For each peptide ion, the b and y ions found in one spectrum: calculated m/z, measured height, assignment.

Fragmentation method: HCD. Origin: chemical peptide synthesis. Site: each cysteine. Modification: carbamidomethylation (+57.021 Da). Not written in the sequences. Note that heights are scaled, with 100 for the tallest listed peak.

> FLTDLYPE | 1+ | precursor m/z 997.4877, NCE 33
* 245.113 / 100.0 (y2+)
* 261.160 / 42.0 (b2+)
* 362.207 / 14.0 (b3+)
* 408.177 / 37.0 (y3+)
* 477.234 / 69.0 (b4+)
* 590.318 / 23.0 (b5+)
* 753.382 / 7.0 (b6+)

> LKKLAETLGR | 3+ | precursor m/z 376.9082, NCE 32
* 173.116 / 3.0 (y3++)
* 175.119 / 27.0 (y1+)
* 223.640 / 3.0 (y4++)
* 232.140 / 77.0 (y2+)
* 242.186 / 13.0 (b2+)
* 345.224 / 80.0 (y3+)
* 370.281 / 9.0 (b3+)
* 444.269 / 16.0 (y8++)
* 446.272 / 95.0 (y4+)
* 483.365 / 4.0 (b4+)
* 508.317 / 22.0 (y9++)
* 575.315 / 42.0 (y5+)
* 646.352 / 68.0 (y6+)
* 759.436 / 100.0 (y7+)
* 887.531 / 26.0 (y8+)

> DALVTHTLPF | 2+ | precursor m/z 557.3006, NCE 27
* 166.086 / 10.0 (y1+)
* 187.071 / 9.0 (b2+)
* 263.139 / 100.0 (y2+)
* 300.155 / 11.0 (b3+)
* 376.223 / 1.0 (y3+)
* 399.224 / 2.0 (b4+)
* 464.269 / 2.0 (y8++)
* 474.761 / 1.0 (b9++)
* 614.330 / 1.0 (y5+)
* 637.330 / 2.0 (b6+)
* 715.377 / 7.0 (y6+)
* 738.378 / 12.0 (b7+)
* 814.446 / 8.0 (y7+)
* 851.462 / 29.0 (b8+)

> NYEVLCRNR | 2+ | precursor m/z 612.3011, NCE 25
* 175.119 / 67.0 (y1+)
* 278.114 / 82.0 (b2+)
* 407.156 / 66.0 (b3+)
* 409.227 / 100.0 (y6++)
* 506.225 / 24.0 (b4+)
* 555.280 / 31.0 (y8++)
* 619.309 / 15.0 (b5+)
* 718.378 / 12.0 (y5+)
* 935.440 / 28.0 (b7+)
* 1049.483 / 46.0 (b8+)

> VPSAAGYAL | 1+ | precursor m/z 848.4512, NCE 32
* 197.128 / 60.0 (b2+)
* 284.160 / 48.0 (b3+)
* 355.198 / 84.0 (b4+)
* 426.235 / 89.0 (b5+)
* 483.256 / 59.0 (b6+)
* 646.320 / 100.0 (b7+)
* 717.357 / 83.0 (b8+)
* 749.383 / 69.0 (y8+)

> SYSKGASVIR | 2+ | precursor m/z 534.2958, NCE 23
* 175.119 / 15.0 (y1+)
* 251.103 / 27.0 (b2+)
* 288.203 / 3.0 (y2+)
* 338.135 / 14.0 (b3+)
* 365.732 / 22.0 (y7++)
* 387.271 / 1.0 (y3+)
* 409.248 / 100.0 (y8++)
* 466.230 / 7.0 (b4+)
* 474.303 / 10.0 (y4+)
* 490.780 / 17.0 (y9++)
* 523.251 / 3.0 (b5+)
* 545.341 / 10.0 (y5+)
* 594.288 / 4.0 (b6+)
* 602.362 / 72.0 (y6+)
* 730.457 / 9.0 (y7+)
* 817.489 / 24.0 (y8+)
* 893.473 / 3.0 (b9+)

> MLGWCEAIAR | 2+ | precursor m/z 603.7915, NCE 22
* 175.119 / 3.0 (y1+)
* 245.132 / 37.0 (b2+)
* 246.156 / 8.0 (y2+)
* 302.153 / 11.0 (b3+)
* 359.240 / 4.0 (y3+)
* 360.179 / 3.0 (y6++)
* 430.277 / 5.0 (y4+)
* 453.219 / 5.0 (y7++)
* 481.729 / 15.0 (y8++)
* 488.233 / 10.0 (b4+)
* 538.271 / 23.0 (y9++)
* 559.320 / 11.0 (y5+)
* 648.263 / 2.0 (b5+)
* 719.350 / 47.0 (y6+)
* 777.306 / 1.0 (b6+)
* 848.343 / 2.0 (b7+)
* 905.430 / 13.0 (y7+)
* 961.427 / 3.0 (b8+)
* 962.451 / 100.0 (y8+)
* 1075.535 / 7.0 (y9+)

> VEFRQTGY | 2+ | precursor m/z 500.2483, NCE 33
* 182.081 / 33.0 (y1+)
* 229.118 / 26.0 (b2+)
* 239.103 / 14.0 (y2+)
* 340.150 / 2.0 (y3+)
* 532.288 / 7.0 (b4+)
* 624.310 / 13.0 (y5+)
* 660.346 / 5.0 (b5+)
* 761.394 / 7.0 (b6+)
* 771.378 / 100.0 (y6+)
* 818.416 / 16.0 (b7+)
* 900.421 / 49.0 (y7+)

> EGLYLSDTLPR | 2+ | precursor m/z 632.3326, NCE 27
* 175.119 / 2.0 (y1+)
* 187.071 / 18.0 (b2+)
* 272.172 / 22.0 (y2+)
* 300.155 / 28.0 (b3+)
* 385.256 / 6.0 (y3+)
* 463.219 / 10.0 (b4+)
* 482.759 / 4.0 (y8++)
* 486.303 / 14.0 (y4+)
* 539.301 / 2.0 (y9++)
* 576.303 / 4.0 (b5+)
* 601.330 / 18.0 (y5+)
* 688.362 / 100.0 (y6+)
* 801.446 / 67.0 (y7+)
* 964.510 / 44.0 (y8+)
* 1077.594 / 2.0 (y9+)

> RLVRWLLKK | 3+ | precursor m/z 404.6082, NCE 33
* 147.113 / 42.0 (y1+)
* 263.185 / 26.0 (b4++)
* 270.192 / 5.0 (b2+)
* 275.208 / 6.0 (y2+)
* 356.224 / 19.0 (b5++)
* 369.261 / 9.0 (b3+)
* 388.292 / 2.0 (y3+)
* 412.766 / 43.0 (b6++)
* 469.308 / 37.0 (b7++)
* 471.816 / 1.0 (y7++)
* 501.376 / 2.0 (y4+)
* 528.358 / 1.0 (y8++)
* 533.356 / 100.0 (b8++)
* 687.455 / 1.0 (y5+)
* 711.441 / 1.0 (b5+)
* 824.525 / 4.0 (b6+)
* 937.609 / 3.0 (b7+)

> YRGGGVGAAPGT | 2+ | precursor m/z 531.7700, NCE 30
* 120.066 / 2.0 (y1+)
* 177.087 / 1.0 (y2+)
* 274.140 / 100.0 (y3+)
* 345.177 / 6.0 (y4+)
* 359.685 / 2.0 (b8++)
* 395.204 / 2.0 (b9++)
* 590.305 / 2.0 (b6+)
* 647.326 / 2.0 (b7+)
* 718.363 / 13.0 (b8+)
* 789.400 / 97.0 (b9+)
* 943.474 / 1.0 (b11+)

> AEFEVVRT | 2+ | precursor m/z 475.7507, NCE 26
* 120.066 / 1.0 (y1+)
* 201.087 / 48.0 (b2+)
* 276.167 / 10.0 (y2+)
* 348.155 / 5.0 (b3+)
* 375.235 / 25.0 (y3+)
* 375.711 / 24.0 (y6++)
* 474.303 / 40.0 (y4+)
* 477.198 / 6.0 (b4+)
* 576.266 / 2.0 (b5+)
* 603.346 / 40.0 (y5+)
* 750.414 / 100.0 (y6+)
* 879.457 / 2.0 (y7+)

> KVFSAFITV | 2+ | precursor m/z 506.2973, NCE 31
* 118.086 / 33.0 (y1+)
* 219.134 / 100.0 (y2+)
* 228.171 / 3.0 (b2+)
* 375.239 / 6.0 (b3+)
* 447.758 / 6.0 (b8++)
* 462.271 / 3.0 (b4+)
* 533.308 / 22.0 (b5+)
* 680.377 / 67.0 (b6+)
* 793.461 / 38.0 (b7+)
* 894.508 / 7.0 (b8+)